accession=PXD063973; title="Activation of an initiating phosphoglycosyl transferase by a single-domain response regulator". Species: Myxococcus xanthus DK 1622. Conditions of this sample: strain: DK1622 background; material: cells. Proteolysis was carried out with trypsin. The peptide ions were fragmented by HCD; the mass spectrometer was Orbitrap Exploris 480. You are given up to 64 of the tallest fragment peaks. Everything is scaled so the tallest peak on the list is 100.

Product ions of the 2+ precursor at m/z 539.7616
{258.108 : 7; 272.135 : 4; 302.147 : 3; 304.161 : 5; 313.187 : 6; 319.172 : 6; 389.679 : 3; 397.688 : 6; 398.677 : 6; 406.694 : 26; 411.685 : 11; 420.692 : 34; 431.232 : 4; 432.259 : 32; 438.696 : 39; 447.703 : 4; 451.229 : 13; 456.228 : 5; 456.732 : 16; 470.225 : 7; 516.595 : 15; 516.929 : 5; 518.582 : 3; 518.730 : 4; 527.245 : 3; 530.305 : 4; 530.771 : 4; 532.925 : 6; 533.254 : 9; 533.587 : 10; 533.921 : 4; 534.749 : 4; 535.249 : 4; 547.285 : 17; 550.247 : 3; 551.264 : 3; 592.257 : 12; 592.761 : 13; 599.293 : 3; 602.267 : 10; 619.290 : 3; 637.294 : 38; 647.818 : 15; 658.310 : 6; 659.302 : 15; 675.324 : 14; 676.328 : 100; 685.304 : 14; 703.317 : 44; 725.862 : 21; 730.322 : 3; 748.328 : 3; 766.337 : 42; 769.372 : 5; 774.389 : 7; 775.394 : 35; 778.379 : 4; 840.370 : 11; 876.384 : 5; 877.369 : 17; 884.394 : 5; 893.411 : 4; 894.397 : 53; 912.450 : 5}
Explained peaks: 304.161 y2 +ER | 451.229 y3 +F | 637.294 y5 +GE | 766.337 y6 +E | 894.397 y7 +Q | 447.703 y7^2 | 313.187 b3 +AIQ | 748.328 y6-H2O | 876.384 y7-H2O | 877.369 y7-NH3 | 438.696 y7-H2O^2
What it could be:
1) AIQEGEFER	50%
2) ALQEGEFER	50%
Mass alone cannot separate the I and L versions.
Observed mass: 1077.509 Da
Further peaks fit a co-eluting peptide: RDWSGTHVEDLGSR, 3+, precursor 538.93. Ions: 272.135 b2 | 319.172 y3 | 432.259 y4 | 547.285 y5 | 602.267 b5 | 676.328 y6 | 703.317 b6 | 775.394 y7 | 840.370 b7 | 912.450 y8